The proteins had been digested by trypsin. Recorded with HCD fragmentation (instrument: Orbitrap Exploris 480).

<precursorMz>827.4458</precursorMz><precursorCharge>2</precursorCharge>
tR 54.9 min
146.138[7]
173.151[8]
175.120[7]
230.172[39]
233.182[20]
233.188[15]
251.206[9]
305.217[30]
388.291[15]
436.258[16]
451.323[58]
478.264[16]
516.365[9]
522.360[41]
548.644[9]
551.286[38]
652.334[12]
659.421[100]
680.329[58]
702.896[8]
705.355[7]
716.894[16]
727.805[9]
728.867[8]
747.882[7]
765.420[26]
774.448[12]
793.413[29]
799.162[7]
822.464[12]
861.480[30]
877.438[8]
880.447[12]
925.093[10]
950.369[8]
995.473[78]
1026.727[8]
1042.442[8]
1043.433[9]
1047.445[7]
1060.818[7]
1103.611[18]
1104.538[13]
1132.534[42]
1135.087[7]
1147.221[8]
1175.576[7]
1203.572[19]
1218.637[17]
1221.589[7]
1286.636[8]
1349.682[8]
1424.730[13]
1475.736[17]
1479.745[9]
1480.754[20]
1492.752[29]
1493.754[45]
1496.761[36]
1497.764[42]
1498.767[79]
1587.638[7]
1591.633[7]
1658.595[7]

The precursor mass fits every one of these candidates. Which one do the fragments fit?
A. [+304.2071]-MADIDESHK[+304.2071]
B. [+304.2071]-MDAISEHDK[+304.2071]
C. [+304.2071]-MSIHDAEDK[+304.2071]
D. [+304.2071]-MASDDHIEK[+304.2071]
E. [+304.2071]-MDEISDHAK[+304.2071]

(E)

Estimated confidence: almost certain, 99%
Peak identities: 305.217 whole tag | 436.258 b1 | 451.323 y1 | 522.360 y2 | 551.286 b2 | 652.334 a3 | 659.421 y3 | 680.329 b3 | 765.420 a4 | 774.448 y4 | 793.413 b4 | 861.480 y5 | 880.447 b5 | 995.473 b6 | 1103.611 y7 | 1104.538 a7 | 1132.534 b7 | 1175.576 a8 | 1203.572 b8 | 1218.637 y8